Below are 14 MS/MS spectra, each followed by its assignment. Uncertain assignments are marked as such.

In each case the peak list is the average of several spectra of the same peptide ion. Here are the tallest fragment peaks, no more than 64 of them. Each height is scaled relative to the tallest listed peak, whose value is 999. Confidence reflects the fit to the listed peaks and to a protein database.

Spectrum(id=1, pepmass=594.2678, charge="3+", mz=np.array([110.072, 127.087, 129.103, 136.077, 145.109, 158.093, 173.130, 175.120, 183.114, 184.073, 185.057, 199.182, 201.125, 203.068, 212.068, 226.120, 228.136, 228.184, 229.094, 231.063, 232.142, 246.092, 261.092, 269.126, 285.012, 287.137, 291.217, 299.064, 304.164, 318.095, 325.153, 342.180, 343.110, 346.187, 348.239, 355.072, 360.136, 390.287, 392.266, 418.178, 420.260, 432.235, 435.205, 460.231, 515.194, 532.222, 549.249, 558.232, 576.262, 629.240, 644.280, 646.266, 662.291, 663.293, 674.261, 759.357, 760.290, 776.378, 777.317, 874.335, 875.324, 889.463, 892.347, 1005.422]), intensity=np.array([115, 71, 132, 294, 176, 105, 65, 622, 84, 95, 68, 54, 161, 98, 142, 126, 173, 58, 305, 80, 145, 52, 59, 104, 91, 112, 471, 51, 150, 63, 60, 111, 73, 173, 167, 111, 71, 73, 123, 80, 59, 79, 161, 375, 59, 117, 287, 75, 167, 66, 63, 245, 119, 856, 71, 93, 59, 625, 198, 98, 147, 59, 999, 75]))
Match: [iTRAQ4plex]-SNNDSDDILNNMER
ID confidence: almost certain, 99%
Lower-ranked matches: -
Ions assigned:
145.109,cleaved tag
158.093,y1-NH3
175.120,y1
185.057,DS-H2O internal
203.068,DS internal
228.136,LN internal
229.094,NN internal
231.063,DD internal
232.142,b1
246.092,NM internal
261.092,ME internal
287.137,y2-NH3
304.164,y2
318.095,DSD internal
342.180,LNN internal
346.187,b2
360.136,NNM internal
418.178,y3-NH3
432.235,a3
435.205,y3
460.231,b3
532.222,y4-NH3
549.249,y4
558.232,b4-NH3
644.280,b5-H2O
646.266,y5-NH3
662.291,b5
663.293,y5
759.357,y6-NH3
760.290,b6-NH3
776.378,y6
777.317,b6
874.335,b7-H2O
875.324,b7-NH3
889.463,y7
892.347,b7

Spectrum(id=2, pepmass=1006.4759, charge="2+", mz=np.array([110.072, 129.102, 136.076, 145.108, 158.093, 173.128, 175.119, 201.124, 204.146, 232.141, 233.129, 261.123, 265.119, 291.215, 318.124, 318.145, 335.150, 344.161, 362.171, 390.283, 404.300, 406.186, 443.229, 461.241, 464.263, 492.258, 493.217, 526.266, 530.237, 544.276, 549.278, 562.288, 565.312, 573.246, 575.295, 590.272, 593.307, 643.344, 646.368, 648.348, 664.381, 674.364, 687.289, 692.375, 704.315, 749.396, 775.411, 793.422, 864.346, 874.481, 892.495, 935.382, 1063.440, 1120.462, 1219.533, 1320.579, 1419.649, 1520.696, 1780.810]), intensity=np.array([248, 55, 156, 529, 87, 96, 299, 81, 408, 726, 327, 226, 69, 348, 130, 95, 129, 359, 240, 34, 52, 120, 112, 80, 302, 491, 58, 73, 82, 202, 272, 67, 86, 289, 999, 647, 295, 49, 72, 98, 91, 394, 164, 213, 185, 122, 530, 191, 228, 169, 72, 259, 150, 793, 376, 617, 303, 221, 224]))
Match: [iTRAQ4plex]-SPYTVTVGQAC[Carbamidomethyl]NPSAC[Carbamidomethyl]R
ID confidence: almost certain, 99%
Lower-ranked matches: -
Ions assigned:
136.076,Y immonium
145.108,cleaved tag
158.093,y1-NH3
173.128,TV-CO internal
175.119,y1
201.124,TV internal
204.146,a1
232.141,b1
233.129,PY-CO internal
261.123,PY internal
265.119,YT internal
318.124,y2-NH3
335.150,y2
344.161,PYT-H2O internal
362.171,PYT internal
406.186,y3
461.241,PYTV internal
464.263,a3
492.258,b3
493.217,y4
562.288,PYTVT internal
565.312,a4
573.246,y5-NH3
575.295,b4-H2O
590.272,y5
593.307,b4
664.381,a5
674.364,b5-H2O
687.289,y6-NH3
692.375,b5
704.315,y6
775.411,b6-H2O
793.422,b6
864.346,y7
874.481,b7-H2O
892.495,b7
935.382,y8
1063.440,y9
1120.462,y10
1219.533,y11
1320.579,y12
1419.649,y13
1520.696,y14
1780.810,y16

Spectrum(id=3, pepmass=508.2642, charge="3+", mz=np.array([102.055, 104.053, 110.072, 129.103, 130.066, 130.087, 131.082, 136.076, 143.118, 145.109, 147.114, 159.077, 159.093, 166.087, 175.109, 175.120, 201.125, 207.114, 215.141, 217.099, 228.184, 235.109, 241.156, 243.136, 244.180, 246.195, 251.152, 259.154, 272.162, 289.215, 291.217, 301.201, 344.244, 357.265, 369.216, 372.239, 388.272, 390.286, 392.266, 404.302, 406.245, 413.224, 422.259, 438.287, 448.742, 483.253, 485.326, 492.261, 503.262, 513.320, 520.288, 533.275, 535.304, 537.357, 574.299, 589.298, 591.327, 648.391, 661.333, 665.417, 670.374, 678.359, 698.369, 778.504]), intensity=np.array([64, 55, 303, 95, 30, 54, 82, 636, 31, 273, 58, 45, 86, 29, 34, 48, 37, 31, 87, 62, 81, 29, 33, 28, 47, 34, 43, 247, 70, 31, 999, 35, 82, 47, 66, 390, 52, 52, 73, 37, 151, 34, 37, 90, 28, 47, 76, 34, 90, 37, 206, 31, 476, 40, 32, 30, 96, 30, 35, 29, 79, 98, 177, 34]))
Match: [iTRAQ4plex]-NIYYFSANDK[iTRAQ4plex]
ID confidence: almost certain, 99%
Lower-ranked matches: -
Ions assigned:
131.082,SA-CO internal
136.076,Y immonium
145.109,cleaved tag
159.077,SA internal
207.114,FS-CO internal
217.099,FS-H2O internal
235.109,FS internal
259.154,b1
291.217,y1
344.244,a2
372.239,b2
406.245,y2
503.262,y3-NH3
520.288,y3
535.304,b3
574.299,y4-NH3
591.327,y4
661.333,y5-NH3
670.374,a4
678.359,y5
698.369,b4

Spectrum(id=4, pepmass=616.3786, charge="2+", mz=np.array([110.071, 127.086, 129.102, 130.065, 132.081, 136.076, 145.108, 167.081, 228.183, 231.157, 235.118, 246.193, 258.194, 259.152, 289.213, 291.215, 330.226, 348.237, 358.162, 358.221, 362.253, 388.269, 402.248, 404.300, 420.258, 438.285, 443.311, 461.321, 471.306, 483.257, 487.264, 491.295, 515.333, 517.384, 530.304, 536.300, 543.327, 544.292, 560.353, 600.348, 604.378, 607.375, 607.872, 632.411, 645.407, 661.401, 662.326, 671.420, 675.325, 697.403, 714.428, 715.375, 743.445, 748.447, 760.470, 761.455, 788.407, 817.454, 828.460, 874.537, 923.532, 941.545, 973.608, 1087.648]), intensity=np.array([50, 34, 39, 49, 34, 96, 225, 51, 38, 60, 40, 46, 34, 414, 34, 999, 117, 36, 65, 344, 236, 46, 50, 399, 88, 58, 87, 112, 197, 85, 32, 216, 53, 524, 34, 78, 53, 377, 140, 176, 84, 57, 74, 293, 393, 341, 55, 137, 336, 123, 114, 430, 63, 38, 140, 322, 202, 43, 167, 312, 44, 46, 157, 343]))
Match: [iTRAQ4plex]-NVLEDLIK[iTRAQ4plex]
ID confidence: almost certain, 99%
Lower-ranked matches: -
Ions assigned:
145.108,cleaved tag
231.157,a1
259.152,b1
291.215,y1
330.226,a2
358.162,LED internal
358.221,b2
404.300,y2
443.311,a3
471.306,b3
517.384,y3
600.348,b4
607.375,precursor-H2O++
607.872,precursor-NH3++
632.411,y4
715.375,b5
743.445,y5-H2O
761.455,y5
828.460,b6
874.537,y6
923.532,b7-H2O
941.545,b7
973.608,y7

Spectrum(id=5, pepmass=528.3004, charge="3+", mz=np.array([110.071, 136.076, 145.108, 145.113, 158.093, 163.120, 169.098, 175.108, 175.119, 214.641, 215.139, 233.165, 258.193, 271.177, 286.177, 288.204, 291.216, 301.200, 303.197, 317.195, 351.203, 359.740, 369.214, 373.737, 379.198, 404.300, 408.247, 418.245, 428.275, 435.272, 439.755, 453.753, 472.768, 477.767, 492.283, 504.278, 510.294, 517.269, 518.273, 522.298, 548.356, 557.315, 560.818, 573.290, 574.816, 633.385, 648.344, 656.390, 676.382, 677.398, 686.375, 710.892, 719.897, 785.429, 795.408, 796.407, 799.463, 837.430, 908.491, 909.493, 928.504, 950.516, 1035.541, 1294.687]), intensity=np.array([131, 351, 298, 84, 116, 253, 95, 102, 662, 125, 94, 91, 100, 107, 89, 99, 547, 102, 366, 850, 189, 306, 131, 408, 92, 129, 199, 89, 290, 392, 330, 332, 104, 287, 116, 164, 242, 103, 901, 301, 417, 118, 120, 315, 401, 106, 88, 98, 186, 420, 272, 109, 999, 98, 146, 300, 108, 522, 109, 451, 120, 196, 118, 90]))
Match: [iTRAQ4plex]-SK[iTRAQ4plex]ELC[Carbamidomethyl]EIFLR
ID confidence: almost certain, 99%
Lower-ranked matches: -
Ions assigned:
145.108,cleaved tag
158.093,y1-NH3
175.119,y1
271.177,y2-NH3
288.204,y2
317.195,b3++
373.737,b4++
418.245,y3-NH3
435.272,y3
453.753,b5++
518.273,b6++
522.298,precursor-H2O+++
548.356,y4
574.816,b7++
633.385,b3
676.382,y9++
677.398,y5
837.430,y6
950.516,y7
1035.541,b6

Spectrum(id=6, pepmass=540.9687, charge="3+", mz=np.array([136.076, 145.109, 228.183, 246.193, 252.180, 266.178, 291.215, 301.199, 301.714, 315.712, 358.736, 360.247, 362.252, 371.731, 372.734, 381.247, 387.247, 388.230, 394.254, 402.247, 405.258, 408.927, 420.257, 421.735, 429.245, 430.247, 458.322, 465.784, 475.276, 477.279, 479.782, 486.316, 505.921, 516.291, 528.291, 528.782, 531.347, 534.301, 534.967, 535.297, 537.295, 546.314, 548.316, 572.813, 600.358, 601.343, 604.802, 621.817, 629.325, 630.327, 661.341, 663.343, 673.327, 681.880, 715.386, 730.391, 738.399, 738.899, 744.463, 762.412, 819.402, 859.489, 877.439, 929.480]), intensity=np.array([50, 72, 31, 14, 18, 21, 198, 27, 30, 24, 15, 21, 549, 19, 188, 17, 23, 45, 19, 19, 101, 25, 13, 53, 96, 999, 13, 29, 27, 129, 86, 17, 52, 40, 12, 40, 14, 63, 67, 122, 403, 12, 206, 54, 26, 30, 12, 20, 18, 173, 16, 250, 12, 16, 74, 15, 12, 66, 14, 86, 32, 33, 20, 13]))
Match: [iTRAQ4plex]-NK[iTRAQ4plex]VNDVDADAK[iTRAQ4plex]
ID confidence: almost certain, 99%
Lower-ranked matches: -
Ions assigned:
145.109,cleaved tag
266.178,b2++
291.215,y1
315.712,b3++
362.252,y2
372.734,b4++
421.735,b5-NH3++
430.247,b5++
477.279,y3
479.782,b6++
486.316,K[iTRAQ4plex]VN internal
528.291,b7-H2O++
528.782,b7-NH3++
531.347,b2
534.967,precursor-H2O+++
535.297,precursor-NH3+++
537.295,b7++
548.316,y4
572.813,b8++
601.343,K[iTRAQ4plex]VND internal
621.817,b9-NH3++
630.327,b9++
663.343,y5
681.880,y10++
744.463,b4
762.412,y6
859.489,b5
877.439,y7

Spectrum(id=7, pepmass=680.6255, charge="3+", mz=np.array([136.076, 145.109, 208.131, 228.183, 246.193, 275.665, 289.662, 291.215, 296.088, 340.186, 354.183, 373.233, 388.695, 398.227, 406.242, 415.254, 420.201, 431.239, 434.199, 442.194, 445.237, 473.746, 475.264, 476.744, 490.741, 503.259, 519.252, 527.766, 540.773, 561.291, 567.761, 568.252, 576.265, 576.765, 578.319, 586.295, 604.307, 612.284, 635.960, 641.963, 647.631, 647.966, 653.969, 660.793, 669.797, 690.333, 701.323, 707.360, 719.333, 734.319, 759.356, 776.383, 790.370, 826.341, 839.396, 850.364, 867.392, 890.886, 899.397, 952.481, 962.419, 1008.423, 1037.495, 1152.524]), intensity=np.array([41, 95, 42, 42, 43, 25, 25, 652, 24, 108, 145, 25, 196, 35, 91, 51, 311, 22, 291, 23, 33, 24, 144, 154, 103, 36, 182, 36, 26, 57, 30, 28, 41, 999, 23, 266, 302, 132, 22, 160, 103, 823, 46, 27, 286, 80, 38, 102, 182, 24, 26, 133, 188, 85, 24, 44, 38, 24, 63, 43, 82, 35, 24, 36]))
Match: [iTRAQ4plex]-NRYEC[Carbamidomethyl]LGDADES[Phospho]DK[iTRAQ4plex]
ID confidence: almost certain, 99%
Lower-ranked matches: -
Ions assigned:
136.076,Y immonium
145.109,cleaved tag
208.131,b2++
289.662,b3++
291.215,y1
354.183,b4++
398.227,b2-NH3
406.242,y2
415.254,b2
434.199,b5++
475.264,y3-H3PO4
490.741,b6++
519.252,b7++
561.291,b3-NH3
567.761,b8-H2O++
568.252,b8-NH3++
576.765,b8++
578.319,b3
604.307,y4-H3PO4
612.284,b9++
647.966,precursor-H3PO4+++
660.793,b10-H2O++
669.797,b10++
690.333,b4-NH3
707.360,b4
719.333,y5-H3PO4
734.319,b11++
790.370,y6-H3PO4
826.341,b13-H3PO4++
839.396,a5
850.364,b5-NH3
867.392,b5
962.419,y8-H3PO4
1037.495,b7
1152.524,b8

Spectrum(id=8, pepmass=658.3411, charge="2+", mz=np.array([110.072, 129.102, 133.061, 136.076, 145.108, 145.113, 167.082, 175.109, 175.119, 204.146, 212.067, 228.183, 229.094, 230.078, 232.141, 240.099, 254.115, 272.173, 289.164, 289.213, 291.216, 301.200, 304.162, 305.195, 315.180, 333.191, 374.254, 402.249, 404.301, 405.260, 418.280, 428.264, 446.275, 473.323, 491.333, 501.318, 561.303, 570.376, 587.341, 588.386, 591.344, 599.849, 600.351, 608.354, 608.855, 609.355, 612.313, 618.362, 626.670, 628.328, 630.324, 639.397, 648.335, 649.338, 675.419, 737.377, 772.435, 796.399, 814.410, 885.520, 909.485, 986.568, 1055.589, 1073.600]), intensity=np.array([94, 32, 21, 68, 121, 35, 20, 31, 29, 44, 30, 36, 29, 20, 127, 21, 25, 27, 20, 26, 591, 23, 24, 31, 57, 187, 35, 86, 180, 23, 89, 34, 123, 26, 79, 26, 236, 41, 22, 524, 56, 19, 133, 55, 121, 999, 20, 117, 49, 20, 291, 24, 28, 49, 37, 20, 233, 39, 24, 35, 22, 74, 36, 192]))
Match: [iTRAQ4plex]-STIDS[Phospho]PSIK[iTRAQ4plex]
ID confidence: almost certain, 99%
Lower-ranked matches: -
Ions assigned:
145.108,cleaved tag
204.146,a1
232.141,b1
291.216,y1
305.195,a2
315.180,b2-H2O
333.191,b2
404.301,y2
418.280,a3
428.264,b3-H2O
446.275,b3
473.323,y3-H2O
491.333,y3
561.303,b4
570.376,y4-H2O
588.386,y4
609.355,precursor-H3PO4++
630.324,b5-H3PO4
649.338,precursor-H2O++
737.377,y5-H2O
772.435,y6-H3PO4
814.410,b7-H3PO4
885.520,y7-H3PO4
986.568,y8-H3PO4

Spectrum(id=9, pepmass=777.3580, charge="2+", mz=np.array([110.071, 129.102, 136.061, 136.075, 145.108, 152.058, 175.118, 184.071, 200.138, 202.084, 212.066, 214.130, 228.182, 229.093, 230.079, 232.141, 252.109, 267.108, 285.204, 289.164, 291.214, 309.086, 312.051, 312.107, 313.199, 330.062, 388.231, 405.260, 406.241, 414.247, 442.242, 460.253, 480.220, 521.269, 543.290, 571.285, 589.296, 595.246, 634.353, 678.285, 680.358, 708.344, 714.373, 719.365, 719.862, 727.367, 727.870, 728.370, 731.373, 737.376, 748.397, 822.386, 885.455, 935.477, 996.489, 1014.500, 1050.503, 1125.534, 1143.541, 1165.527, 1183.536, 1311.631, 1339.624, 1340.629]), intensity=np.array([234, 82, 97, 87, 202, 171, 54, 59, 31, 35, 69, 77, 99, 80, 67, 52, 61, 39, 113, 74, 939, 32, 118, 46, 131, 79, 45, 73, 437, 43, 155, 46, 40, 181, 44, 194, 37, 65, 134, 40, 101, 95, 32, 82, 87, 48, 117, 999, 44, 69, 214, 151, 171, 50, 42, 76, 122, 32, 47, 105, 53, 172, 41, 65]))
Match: [iTRAQ4plex]-S[Phospho]VEEHNIDDK[iTRAQ4plex]
ID confidence: almost certain, 99%
Lower-ranked matches: -
Ions assigned:
110.071,H immonium
145.108,cleaved tag
252.109,HN internal
267.108,EH internal
291.214,y1
312.107,b1
313.199,b2-H3PO4
388.231,y2-H2O
406.241,y2
442.242,b3-H3PO4
480.220,HNID internal
521.269,y3
571.285,b4-H3PO4
634.353,y4
708.344,b5-H3PO4
728.370,precursor-H3PO4++
731.373,y5-NH3
748.397,y5
822.386,b6-H3PO4
885.455,y6
935.477,b7-H3PO4
996.489,y7-H2O
1014.500,y7
1050.503,b8-H3PO4
1125.534,y8-H2O
1143.541,y8
1165.527,b9-H3PO4

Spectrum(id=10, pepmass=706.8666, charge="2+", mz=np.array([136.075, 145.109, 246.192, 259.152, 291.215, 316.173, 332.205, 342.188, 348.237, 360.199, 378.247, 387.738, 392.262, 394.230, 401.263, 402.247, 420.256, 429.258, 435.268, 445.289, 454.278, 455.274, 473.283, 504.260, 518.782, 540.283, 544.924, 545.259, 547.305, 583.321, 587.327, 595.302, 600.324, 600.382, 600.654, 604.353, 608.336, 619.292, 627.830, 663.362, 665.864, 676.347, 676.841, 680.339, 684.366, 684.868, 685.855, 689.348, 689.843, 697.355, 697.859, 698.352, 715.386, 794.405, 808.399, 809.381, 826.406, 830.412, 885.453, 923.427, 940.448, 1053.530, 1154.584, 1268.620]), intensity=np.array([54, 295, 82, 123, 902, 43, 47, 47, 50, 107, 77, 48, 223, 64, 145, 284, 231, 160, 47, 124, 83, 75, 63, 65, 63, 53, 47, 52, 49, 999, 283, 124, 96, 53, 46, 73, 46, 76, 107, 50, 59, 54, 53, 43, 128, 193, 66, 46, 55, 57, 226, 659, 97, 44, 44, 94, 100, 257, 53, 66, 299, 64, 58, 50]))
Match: [iTRAQ4plex]-NTLNQDYEK[iTRAQ4plex]
ID confidence: almost certain, 99%
Lower-ranked matches: -
Ions assigned:
136.075,Y immonium
145.109,cleaved tag
259.152,b1
291.215,y1
332.205,a2
342.188,b2-H2O
360.199,b2
402.247,y2-H2O
420.256,y2
445.289,a3
455.274,b3-H2O
473.283,b3
583.321,y3
587.327,b4
680.339,y4-H2O
697.859,precursor-H2O++
698.352,y4
715.386,b5
808.399,y5-H2O
809.381,y5-NH3
826.406,y5
830.412,b6
923.427,y6-NH3
940.448,y6
1053.530,y7
1154.584,y8

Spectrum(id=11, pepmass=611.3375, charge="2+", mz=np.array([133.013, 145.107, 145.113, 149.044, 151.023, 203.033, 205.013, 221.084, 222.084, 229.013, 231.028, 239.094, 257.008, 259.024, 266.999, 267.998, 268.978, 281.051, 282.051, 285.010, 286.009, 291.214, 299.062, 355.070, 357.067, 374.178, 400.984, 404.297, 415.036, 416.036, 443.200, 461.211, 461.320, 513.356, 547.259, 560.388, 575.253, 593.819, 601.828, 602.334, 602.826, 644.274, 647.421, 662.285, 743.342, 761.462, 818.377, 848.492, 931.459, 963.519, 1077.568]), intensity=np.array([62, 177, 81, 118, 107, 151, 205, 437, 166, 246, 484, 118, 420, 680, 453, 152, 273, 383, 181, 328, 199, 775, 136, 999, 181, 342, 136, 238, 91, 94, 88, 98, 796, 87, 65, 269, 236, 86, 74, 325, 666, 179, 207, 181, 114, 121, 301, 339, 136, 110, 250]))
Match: [iTRAQ4plex]-NDSNSVGIK[iTRAQ4plex]
ID confidence: almost certain, 99%
Lower-ranked matches: -
Ions assigned:
145.107,cleaved tag
291.214,y1
374.178,b2
404.297,y2
443.200,b3-H2O
461.211,b3
461.320,y3
547.259,a4
560.388,y4
575.253,b4
602.334,precursor-H2O++
602.826,precursor-NH3++
644.274,b5-H2O
647.421,y5
662.285,b5
743.342,b6-H2O
761.462,y6
818.377,b7
848.492,y7
931.459,b8
963.519,y8

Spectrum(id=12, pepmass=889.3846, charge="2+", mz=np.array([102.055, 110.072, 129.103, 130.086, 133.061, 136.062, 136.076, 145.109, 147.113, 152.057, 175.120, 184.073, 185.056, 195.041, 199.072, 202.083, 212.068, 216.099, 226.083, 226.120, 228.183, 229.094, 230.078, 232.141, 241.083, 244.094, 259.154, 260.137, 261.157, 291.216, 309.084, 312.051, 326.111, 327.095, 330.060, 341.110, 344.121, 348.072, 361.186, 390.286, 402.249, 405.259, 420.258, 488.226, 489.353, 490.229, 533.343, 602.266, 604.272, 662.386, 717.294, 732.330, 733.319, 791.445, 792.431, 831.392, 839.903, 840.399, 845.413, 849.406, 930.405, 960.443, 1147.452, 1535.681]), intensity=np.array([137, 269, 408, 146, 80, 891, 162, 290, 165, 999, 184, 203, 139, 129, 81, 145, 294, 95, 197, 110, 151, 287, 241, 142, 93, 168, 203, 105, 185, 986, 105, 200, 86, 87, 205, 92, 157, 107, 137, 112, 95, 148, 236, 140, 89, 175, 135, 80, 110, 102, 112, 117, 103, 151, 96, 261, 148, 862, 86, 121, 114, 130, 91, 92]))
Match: [iTRAQ4plex]-SEENES[Phospho]SEEIEK[iTRAQ4plex]
ID confidence: about even, 60%
Lower-ranked matches: [iTRAQ4plex]-SEENESS[Phospho]EEIEK[iTRAQ4plex] (about even, 40%)
Ions assigned for the leading candidate:
102.055,E immonium
145.109,cleaved tag
232.141,b1
291.216,y1
361.186,b2
402.249,y2-H2O
420.258,y2
490.229,b3
533.343,y3
604.272,b4
662.386,y4
733.319,b5
840.399,precursor-H3PO4++
1147.452,b9-H3PO4

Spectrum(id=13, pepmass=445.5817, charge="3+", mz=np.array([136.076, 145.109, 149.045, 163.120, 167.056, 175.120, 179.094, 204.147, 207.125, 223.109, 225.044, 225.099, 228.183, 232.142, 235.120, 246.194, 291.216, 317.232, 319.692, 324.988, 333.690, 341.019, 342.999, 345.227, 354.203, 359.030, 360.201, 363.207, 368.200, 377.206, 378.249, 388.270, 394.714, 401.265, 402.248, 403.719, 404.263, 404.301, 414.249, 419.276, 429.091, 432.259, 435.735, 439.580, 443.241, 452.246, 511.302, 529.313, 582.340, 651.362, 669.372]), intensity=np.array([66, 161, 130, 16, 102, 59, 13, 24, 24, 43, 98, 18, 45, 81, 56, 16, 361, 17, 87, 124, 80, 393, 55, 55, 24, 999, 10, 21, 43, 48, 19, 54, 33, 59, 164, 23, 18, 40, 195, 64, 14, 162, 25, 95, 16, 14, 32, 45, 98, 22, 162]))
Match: [iTRAQ4plex]-SISPHSYQK[iTRAQ4plex]
ID confidence: almost certain, 99%
Lower-ranked matches: -
Ions assigned:
136.076,Y immonium
145.109,cleaved tag
204.147,a1
207.125,PH-CO internal
225.099,HS internal
232.142,b1
235.120,PH internal
291.216,y1
317.232,a2
333.690,b5++
345.227,b2
368.200,b6-H2O++
377.206,b6++
394.714,y5-H2O++
401.265,y2-H2O
402.248,y2-NH3
403.719,y5++
404.263,a3
414.249,b3-H2O
419.276,y2
432.259,b3
439.580,precursor-H2O+++
443.241,y6-H2O++
452.246,y6++
511.302,b4-H2O
529.313,b4
582.340,y3
651.362,y4-H2O
669.372,y4

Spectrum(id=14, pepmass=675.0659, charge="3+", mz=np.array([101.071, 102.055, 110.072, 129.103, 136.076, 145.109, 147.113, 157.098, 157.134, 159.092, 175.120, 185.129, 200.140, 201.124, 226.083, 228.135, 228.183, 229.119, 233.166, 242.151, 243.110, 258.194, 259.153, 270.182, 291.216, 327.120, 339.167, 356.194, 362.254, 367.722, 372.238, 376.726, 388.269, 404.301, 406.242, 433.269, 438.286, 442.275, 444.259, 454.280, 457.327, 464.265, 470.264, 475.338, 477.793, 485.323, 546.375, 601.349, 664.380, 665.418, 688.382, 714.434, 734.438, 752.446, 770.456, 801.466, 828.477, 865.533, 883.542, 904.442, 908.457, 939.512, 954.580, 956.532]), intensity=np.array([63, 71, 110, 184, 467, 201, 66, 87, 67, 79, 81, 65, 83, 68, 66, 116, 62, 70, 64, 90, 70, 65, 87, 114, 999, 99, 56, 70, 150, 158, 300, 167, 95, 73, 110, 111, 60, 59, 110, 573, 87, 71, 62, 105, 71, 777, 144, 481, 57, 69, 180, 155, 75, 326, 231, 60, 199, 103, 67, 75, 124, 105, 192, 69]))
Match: [iTRAQ4plex]-NILPTSLALQNLFYK[iTRAQ4plex]
ID confidence: almost certain, 99%
Lower-ranked matches: -
Ions assigned:
101.071,Q immonium
136.076,Y immonium
145.109,cleaved tag
157.134,LA-CO internal
185.129,LA internal
200.140,NL-CO internal
201.124,SL internal
228.135,NL internal
242.151,LQ internal
243.110,QN internal
259.153,b1
291.216,y1
356.194,LQN internal
372.238,b2
454.280,y2
457.327,a3
470.264,PTSLA internal
485.323,b3
601.349,y3
665.418,b5-H2O
714.434,y4
752.446,b6-H2O
770.456,b6
828.477,y5
865.533,b7-H2O
883.542,b7
939.512,y6-NH3
954.580,b8
956.532,y6

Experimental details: Sampled organism(s): Plasmodium falciparum. Which fragmentation method? HCD.